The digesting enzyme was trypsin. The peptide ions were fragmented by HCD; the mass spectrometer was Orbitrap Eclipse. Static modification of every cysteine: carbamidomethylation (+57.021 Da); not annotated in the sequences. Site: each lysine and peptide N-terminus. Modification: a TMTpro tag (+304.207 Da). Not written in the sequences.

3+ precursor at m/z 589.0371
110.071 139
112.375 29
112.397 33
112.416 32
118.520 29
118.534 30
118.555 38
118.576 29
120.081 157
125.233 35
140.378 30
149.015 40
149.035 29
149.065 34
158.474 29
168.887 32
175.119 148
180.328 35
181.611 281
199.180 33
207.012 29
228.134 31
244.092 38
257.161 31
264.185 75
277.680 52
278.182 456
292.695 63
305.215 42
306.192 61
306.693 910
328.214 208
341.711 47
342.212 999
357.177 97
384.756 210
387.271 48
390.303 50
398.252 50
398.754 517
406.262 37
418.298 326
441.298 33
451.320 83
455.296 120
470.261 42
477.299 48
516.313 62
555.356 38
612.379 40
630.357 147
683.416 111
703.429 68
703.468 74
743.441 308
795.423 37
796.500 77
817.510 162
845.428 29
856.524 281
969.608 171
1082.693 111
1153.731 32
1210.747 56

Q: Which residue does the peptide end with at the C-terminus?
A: It is arginine (R).

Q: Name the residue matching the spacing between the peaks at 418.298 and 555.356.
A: Spacing 137.058 -> histidine (H), residue mass 137.059.

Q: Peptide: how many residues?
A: The peptide is 13 residues long.

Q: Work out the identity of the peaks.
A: Imm-H = 110.071, y1 = 175.119, internal-LN = 228.134, internal-NE = 244.092, y2-NH3 = 257.161, b2++ = 278.182, tag ion = 305.215, b3++ = 306.693, b4++ = 342.212, internal-LNE = 357.177, y3 = 387.271, a1 = 390.303, b5++ = 398.754, b1 = 418.298, b6++ = 455.296, internal-ILNE = 470.261, y4 = 516.313, b2 = 555.356, b3 = 612.379, y5 = 630.357, b4 = 683.416, y6 = 743.441, b5 = 796.500, y7 = 856.524, y8 = 969.608, y9 = 1082.693, y10 = 1153.731, y11 = 1210.747

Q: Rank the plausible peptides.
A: IHGALLILNELVR - confident, 99%

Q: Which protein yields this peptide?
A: Serine/threonine-protein kinase mTOR (MTOR, P42345), residues 261 to 273.

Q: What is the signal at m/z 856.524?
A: For m/z 856.524, the assignment is y7: the last 7 residues (ILNELVR), charge 1+.

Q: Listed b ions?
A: b1, b2, b3, b4, b5 and b6.

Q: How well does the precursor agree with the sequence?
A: Calculation gives m/z 589.0388, hence an error of -2.9 ppm.